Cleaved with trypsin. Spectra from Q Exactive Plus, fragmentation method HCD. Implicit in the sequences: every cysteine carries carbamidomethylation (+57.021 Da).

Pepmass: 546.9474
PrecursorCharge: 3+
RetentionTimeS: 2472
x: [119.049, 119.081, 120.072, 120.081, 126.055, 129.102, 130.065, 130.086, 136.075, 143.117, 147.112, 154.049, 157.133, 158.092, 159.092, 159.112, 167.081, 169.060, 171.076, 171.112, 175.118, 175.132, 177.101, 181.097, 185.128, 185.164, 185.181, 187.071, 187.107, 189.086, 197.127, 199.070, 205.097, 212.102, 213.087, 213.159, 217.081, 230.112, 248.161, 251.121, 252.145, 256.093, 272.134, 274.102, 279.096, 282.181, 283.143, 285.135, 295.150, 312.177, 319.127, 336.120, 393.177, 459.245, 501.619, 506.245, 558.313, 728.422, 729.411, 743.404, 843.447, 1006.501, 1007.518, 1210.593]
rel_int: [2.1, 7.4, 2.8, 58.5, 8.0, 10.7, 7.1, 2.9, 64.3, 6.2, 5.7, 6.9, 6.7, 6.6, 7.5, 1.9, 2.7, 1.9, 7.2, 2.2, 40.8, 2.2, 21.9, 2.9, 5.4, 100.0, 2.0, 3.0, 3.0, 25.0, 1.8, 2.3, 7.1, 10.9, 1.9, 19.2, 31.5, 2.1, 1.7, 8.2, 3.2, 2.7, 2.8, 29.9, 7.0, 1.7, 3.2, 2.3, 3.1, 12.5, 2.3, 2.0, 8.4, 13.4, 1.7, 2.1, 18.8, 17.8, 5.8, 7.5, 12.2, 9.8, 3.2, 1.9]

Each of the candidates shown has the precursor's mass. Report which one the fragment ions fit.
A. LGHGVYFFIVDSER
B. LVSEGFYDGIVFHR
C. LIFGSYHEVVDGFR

Candidate B. The b and y ions that match come to 2 for A, 9 for B and 1 for C.

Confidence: 99%
Peak labels: 120.081 imm. F; 136.075 imm. Y; 143.117 int. GI-CO; 158.092 y1-NH3; 159.112 int. VS-CO; 169.060 int. EG-H2O; 171.112 int. GI; 175.118 y1; 177.101 int. GF-CO; 185.164 a2; 187.071 int. EG; 187.107 int. VS; 189.086 int. SE-CO; 199.070 int. SE-H2O; 205.097 int. GF; 213.159 b2; 217.081 int. SE; 256.093 int. SEG-H2O; 274.102 int. SEG; 279.096 int. YD; 282.181 b3-H2O; 285.135 int. FH; 295.150 y2-NH3; 312.177 y2; 336.120 int. YDG; 459.245 y3; 558.313 y4; 728.422 y6; 843.447 y7; 1006.501 y8; 1210.593 y10